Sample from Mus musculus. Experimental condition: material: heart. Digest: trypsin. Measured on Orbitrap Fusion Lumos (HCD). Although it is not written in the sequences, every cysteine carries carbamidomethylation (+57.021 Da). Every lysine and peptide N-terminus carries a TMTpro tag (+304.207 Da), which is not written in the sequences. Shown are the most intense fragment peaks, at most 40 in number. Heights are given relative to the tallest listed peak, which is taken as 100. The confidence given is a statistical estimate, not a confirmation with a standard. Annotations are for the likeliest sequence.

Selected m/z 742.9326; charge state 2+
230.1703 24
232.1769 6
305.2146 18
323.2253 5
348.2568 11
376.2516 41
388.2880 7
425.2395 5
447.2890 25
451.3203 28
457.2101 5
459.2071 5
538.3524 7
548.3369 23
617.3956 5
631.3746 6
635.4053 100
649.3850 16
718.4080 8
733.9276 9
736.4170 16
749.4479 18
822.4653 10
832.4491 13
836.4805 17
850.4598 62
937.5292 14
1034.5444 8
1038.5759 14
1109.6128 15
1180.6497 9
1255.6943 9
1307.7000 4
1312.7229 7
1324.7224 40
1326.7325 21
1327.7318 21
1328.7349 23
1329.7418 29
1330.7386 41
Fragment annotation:
451.3203  y1
538.3524  y2
635.4053  y3
749.4479  y4
836.4805  y5
937.5292  y6
1038.5759  y7
1109.6128  y8
376.2516  b1
447.2890  b2
548.3369  b3
649.3850  b4
736.4170  b5
850.4598  b6
1034.5444  b8
617.3956  y3-18
631.3746  b4-18
718.4080  b5-18
832.4491  b6-18
348.2568  a1
822.4653  a6
733.9276  prec-18^2+
305.2146  whole tag
Possible sequences:
1) AATTSNPSK: 99%
Calculated mass: 1483.8492 Da | Matched intensity: 65% | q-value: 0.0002 | From protein: Cysteine and glycine-rich protein 3 (Csrp3, P50462) | Protein positions: 101-109 | Protein's organism: Mus musculus | Order not fixed by the main ion series: none